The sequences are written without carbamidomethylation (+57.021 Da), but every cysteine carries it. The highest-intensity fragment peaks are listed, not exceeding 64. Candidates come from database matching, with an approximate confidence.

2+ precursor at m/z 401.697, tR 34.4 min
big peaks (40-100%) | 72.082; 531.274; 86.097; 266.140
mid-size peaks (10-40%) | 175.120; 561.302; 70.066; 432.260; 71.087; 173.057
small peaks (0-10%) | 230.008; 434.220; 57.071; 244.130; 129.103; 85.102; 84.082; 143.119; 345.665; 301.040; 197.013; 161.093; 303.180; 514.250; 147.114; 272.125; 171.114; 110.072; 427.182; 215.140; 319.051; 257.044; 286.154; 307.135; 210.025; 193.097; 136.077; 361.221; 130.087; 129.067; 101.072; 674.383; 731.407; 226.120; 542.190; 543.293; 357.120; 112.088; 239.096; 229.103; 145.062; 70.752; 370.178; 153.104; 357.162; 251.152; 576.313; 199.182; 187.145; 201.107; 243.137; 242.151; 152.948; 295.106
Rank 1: DGVPMQR (confidence 0.98)
Modifications: none
Calculated monoisotopic mass: 801.3803 Da
Matched intensity: 56%
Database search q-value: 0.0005
Precursor neutral mass: 801.379 Da
Residues the ladder does not order: D1-G2
Explained peaks:
| m/z | ion |
|---|---|
| 70.066 | imm(P) |
| 72.082 | imm(V) |
| 101.072 | imm(Q) |
| 112.088 | imm(R-NH3) |
| 145.062 | a(2)+ |
| 173.057 | b(2)+ |
| 175.120 | y(1)+ |
| 201.107 | internal PM-CO |
| 229.103 | internal PM |
| 244.130 | a(3)+ |
| 266.140 | y(4)++ |
| 272.125 | b(3)+ |
| 286.154 | y(2)-NH3+ |
| 303.180 | y(2)+ |
| 357.162 | internal PMQ |
| 434.220 | y(3)+ |
| 514.250 | y(4)-NH3+ |
| 531.274 | y(4)+ |
Probably co-isolated: AGLEASVR (2+), giving b(2)+ 129.067, b(3)+ 242.151, y(3)+ 361.221, y(4)+ 432.260, y(5)+ 561.302, y(6)+ 674.383, y(7)+ 731.407

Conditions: Protease: trypsin. Which instrument? Q Exactive.